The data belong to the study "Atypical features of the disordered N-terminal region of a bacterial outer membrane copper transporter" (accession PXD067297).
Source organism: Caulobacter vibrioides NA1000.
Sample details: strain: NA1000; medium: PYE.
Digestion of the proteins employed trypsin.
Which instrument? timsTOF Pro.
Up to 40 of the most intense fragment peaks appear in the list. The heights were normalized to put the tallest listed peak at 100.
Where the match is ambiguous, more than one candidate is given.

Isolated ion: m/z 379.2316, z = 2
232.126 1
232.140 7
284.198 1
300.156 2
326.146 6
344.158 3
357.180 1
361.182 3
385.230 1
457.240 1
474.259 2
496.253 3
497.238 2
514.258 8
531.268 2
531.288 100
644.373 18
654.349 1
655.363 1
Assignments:
232.14: y2 +GR
361.18: y3 +E
531.29: y5 +GL
644.37: y6 +I
284.20: b3 +LIG
344.16: y3-NH3
457.24: y4-NH3
514.26: y5-NH3
300.16: GLE internal
Peptide matches: {"LIGLEGR": "99%"}
Modifications: none
Backbone bonds with an ion: 5 of 6
Taxon: Caulobacter vibrioides
Neutral mass: 756.449 Da